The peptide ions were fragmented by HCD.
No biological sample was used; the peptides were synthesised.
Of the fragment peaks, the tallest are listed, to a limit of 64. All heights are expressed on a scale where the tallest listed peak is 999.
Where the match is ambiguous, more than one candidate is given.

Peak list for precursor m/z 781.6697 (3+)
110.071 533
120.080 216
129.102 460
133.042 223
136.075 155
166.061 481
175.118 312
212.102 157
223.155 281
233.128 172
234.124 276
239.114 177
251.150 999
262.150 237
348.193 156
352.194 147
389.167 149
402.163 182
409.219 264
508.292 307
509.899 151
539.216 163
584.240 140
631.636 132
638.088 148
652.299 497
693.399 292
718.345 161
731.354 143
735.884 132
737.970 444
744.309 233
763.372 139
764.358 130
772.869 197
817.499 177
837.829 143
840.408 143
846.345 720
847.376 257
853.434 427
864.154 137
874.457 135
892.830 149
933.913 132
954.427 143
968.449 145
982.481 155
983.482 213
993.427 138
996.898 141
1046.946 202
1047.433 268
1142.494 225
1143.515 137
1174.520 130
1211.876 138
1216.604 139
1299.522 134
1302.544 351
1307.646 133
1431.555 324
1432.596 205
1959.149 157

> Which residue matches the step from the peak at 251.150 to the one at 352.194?
Observed 101.044, residue mass 101.048, matched to threonine (T).

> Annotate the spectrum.
immonium H 110.07, immonium F 120.08, immonium C(cam) 133.04, immonium Y 136.08, y1 175.12, internal-NP 212.10, a2 223.16, internal-HT 239.11, b2 251.15, y2 262.15, b3 352.19, internal-TGEN 402.16, b4 409.22, y4 508.29, b6 652.30, y6 693.40, b7-H2O 731.35, y13-NH3 2+ 837.83, y13 2+ 846.35, y7 853.43, y8 982.48, y17 2+ 1046.95, y9 1142.49, y10 1302.54, y11 1431.56

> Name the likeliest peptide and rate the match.
  IHTGENPYEC(+57.02)C(+57.02)EC(+57.02)GKVFSR [0.99]

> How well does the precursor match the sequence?
The error is -0.2 ppm, given a calculated m/z of 781.6699.

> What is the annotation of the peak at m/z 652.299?
At m/z 652.299: b6, corresponding to the first 6 residues (IHTGEN), charge 1+.